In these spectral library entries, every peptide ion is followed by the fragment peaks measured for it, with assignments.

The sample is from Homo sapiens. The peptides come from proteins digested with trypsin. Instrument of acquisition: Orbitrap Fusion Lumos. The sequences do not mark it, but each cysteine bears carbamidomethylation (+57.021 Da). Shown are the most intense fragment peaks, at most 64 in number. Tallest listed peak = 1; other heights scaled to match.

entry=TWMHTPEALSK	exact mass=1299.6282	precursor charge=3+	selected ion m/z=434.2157
#1 120.0805,0.06
#2 127.0865,0.08
#3 129.0657,0.16
#4 129.1021,0.50 = y1-H2O
#5 130.0650,0.09
#6 130.0861,0.16 = y1-NH3
#7 132.0806,0.18
#8 136.0756,0.96
#9 147.1127,0.31 = y1
#10 155.0814,0.06
#11 159.0917,0.43 = W immonium
#12 170.0601,0.08
#13 175.1187,0.08
#14 187.0864,0.16
#15 199.1077,0.05
#16 200.1390,0.05
#17 216.1343,0.08 = y2-H2O
#18 218.1500,0.44
#19 227.1024,0.06
#20 228.1702,0.06
#21 234.1450,0.29 = y2
#22 239.1140,0.09
#23 241.1118,0.07
#24 249.1599,0.89
#25 252.0811,0.07
#26 258.1232,0.08
#27 260.1394,0.38 = a2
#28 268.1653,0.05
#29 269.1068,0.41
#30 277.1551,0.07
#31 287.1378,0.05
#32 288.1347,0.12 = b2
#33 298.1399,0.13 = internal-PEA
#34 322.1548,0.06
#35 322.6851,0.11 = y6++
#36 333.1777,0.25
#37 347.2297,0.09 = y3
#38 350.1502,0.07
#39 356.1243,0.10
#40 370.1554,0.12 = internal-MHT
#41 373.1515,0.21
#42 399.1857,0.05 = internal-TPEA
#43 404.2145,0.31
#44 411.2249,0.07 = internal-PEAL
#45 416.1956,0.05
#46 418.2670,0.15 = y4
#47 441.7390,0.08 = y8++
#48 444.1883,0.08
#49 498.2540,0.15 = y9-H2O++
#50 507.2606,0.05 = y9++
#51 527.3555,0.17
#52 547.3080,0.06 = y5
#53 556.2367,0.07 = b4
#54 572.2825,0.05
#55 590.2938,1.00
#56 601.3105,0.13
#57 640.4381,0.11
#58 644.3618,0.42 = y6
#59 714.3916,0.08
#60 745.4101,0.25 = y7
#61 753.3553,0.42
#62 755.3676,0.06
#63 864.4571,0.06 = y8-H2O
#64 882.4648,0.11 = y8
$$$$
Match probability: 99%

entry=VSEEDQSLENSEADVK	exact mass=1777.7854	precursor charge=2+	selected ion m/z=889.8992
#1 147.1116,0.22 = y1
#2 159.1121,0.14 = a2
#3 162.5281,0.06
#4 169.0961,0.21 = b2-H2O
#5 173.2838,0.08
#6 175.1178,0.13
#7 187.1070,0.18 = b2
#8 189.0858,0.13 = internal-SE-CO
#9 199.0707,0.16 = internal-SE-H2O
#10 208.9781,0.08
#11 217.0804,0.36 = internal-SE
#12 227.0651,0.08 = internal-ED-H2O
#13 231.0961,0.10 = internal-EE-CO
#14 241.0807,0.17 = internal-EE-H2O
#15 244.0916,0.24 = internal-DQ
#16 245.0748,0.08 = internal-ED
#17 246.1795,0.43 = y2
#18 258.9859,0.09
#19 259.0910,0.20 = internal-EE
#20 270.5139,0.07
#21 289.0956,0.09
#22 298.1381,0.49 = b3-H2O
#23 316.1486,0.09 = b3
#24 331.1237,0.10 = internal-DQS
#25 346.1228,0.28 = internal-SEE
#26 355.1230,0.18 = internal-EDQ-H2O
#27 356.1064,0.13
#28 356.1889,0.20
#29 361.2067,0.22 = y3
#30 373.1351,0.12 = internal-EDQ
#31 427.1769,0.10 = b4-H2O
#32 432.2414,0.34 = y4
#33 442.1573,0.11
#34 443.1371,0.13
#35 461.1504,0.13 = internal-SEED
#36 519.5064,0.08
#37 542.2101,0.11 = b5-H2O
#38 553.1863,0.12
#39 560.2166,0.17 = b5
#40 561.2860,0.20 = y5
#41 571.1923,0.19
#42 600.3436,0.19
#43 619.2597,0.08
#44 628.2250,0.10
#45 648.3168,0.30 = y6
#46 670.2686,0.10 = b6-H2O
#47 762.3556,0.54 = y7
#48 775.2996,0.12 = b7
#49 846.3409,0.11
#50 869.3990,0.09
#51 872.4208,0.20
#52 873.3951,0.15 = y8-H2O
#53 1004.4744,0.61 = y9
#54 1091.5100,1.00 = y10
#55 1201.5485,0.12 = y11-H2O
#56 1202.5386,0.27 = y11-NH3
#57 1219.5630,0.20 = y11
#58 1317.5724,0.16 = y12-NH3
#59 1334.5900,0.63 = y12
#60 1445.6588,0.12 = y13-H2O
#61 1463.6306,0.23 = y13
$$$$
Match probability: 99%